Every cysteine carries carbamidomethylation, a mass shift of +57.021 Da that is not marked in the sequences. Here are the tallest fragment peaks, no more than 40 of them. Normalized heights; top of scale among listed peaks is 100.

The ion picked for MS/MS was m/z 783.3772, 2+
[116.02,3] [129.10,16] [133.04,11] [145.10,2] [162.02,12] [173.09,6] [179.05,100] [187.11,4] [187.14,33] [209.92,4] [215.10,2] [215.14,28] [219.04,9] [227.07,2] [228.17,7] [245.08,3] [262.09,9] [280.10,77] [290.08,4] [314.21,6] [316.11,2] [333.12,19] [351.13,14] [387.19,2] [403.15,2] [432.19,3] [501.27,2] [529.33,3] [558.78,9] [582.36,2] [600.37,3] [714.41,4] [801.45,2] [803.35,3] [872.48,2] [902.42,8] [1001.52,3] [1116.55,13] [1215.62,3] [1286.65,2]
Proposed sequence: TLVKSANSAEDVATC (99%)
Theoretical neutral mass: 1564.7403 Da; Error: -0.3 ppm; Intensity explained: 87%; Bonds covered: 12 of 14; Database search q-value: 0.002; Neutral mass: 1564.740 Da; Stretches of unproven order: T1-L2, K4-S5
Marked peaks: 179.05 = y1, 280.10 = y2, 187.14 = a2, 215.14 = b2, 333.12 = y3-H2O, 351.13 = y3, 1116.55 = b11, 133.04 = C(cam) immonium, 558.78 = b11++, 262.09 = y2-H2O, 228.17 = internal VK, 314.21 = b3, 173.09 = internal AT, 187.11 = internal DV-CO, 714.41 = b7, 600.37 = b6, 1215.62 = b12, 432.19 = y4-H2O, 1001.52 = b10, 245.08 = internal ED, 529.33 = b5, 872.48 = b9, 145.10 = internal AT-CO, 215.10 = internal DV, 403.15 = internal SAED, 501.27 = b10++, 801.45 = b8, 316.11 = internal AED, 227.07 = internal ED-H2O, 387.19 = internal DVAT, 582.36 = b6-H2O, 1286.65 = b13

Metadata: The material is from Macrostomum lignano. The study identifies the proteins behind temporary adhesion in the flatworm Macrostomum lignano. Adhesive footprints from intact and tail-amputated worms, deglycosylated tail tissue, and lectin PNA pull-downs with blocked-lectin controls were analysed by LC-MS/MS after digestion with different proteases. Conditions of this sample: strain: DV1; material: adhesive footprints. enzyme=chymotrypsin. Mass spectrometer: Q Exactive. Fragmentation method: HCD.